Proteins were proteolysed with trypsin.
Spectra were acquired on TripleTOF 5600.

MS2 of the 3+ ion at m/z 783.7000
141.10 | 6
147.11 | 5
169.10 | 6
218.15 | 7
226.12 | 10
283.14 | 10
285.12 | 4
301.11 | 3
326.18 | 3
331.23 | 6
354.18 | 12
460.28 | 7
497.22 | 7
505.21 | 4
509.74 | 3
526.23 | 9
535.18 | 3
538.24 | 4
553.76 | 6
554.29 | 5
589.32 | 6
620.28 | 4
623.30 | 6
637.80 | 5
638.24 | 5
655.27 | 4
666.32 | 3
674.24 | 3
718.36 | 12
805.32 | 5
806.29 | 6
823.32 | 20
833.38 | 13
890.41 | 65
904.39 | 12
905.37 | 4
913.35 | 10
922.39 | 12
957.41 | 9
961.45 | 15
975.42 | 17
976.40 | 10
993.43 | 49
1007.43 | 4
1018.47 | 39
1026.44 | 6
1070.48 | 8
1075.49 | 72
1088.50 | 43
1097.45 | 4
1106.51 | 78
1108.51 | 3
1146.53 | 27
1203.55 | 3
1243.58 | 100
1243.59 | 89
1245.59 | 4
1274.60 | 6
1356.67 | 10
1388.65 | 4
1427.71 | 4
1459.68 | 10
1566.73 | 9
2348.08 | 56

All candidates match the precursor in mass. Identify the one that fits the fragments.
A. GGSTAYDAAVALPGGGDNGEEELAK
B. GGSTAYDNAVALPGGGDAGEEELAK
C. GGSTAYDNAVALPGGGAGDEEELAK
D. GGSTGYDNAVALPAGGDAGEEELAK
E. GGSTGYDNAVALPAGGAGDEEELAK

Best fit: E

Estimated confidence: 99%
Explained peaks: int(PA-CO) at 141.10 | y1 at 147.11 | int(PA) at 169.10 | y2 at 218.15 | int(PAG) at 226.12 | int(PAGG) at 283.14 | b4-H2O at 285.12 | y3 at 331.23 | int(PAGGA) at 354.18 | y4 at 460.28 | b6-H2O at 505.21 | y10^2 at 509.74 | y11^2 at 538.24 | y5 at 589.32 | b7 at 638.24 | y6 at 718.36 | b9-H2O at 805.32 | b9-NH3 at 806.29 | b9 at 823.32 | y7 at 833.38 | y8 at 890.41 | b10-H2O at 904.39 | b10-NH3 at 905.37 | b10 at 922.39 | y9 at 961.45 | b11-H2O at 975.42 | b11-NH3 at 976.40 | b11 at 993.43 | y10 at 1018.47 | y11 at 1075.49 | b12-H2O at 1088.50 | b12 at 1106.51 | y12 at 1146.53 | y13 at 1243.58 | b14 at 1274.60 | y14 at 1356.67 | b16 at 1388.65 | y15 at 1427.71 | b17 at 1459.68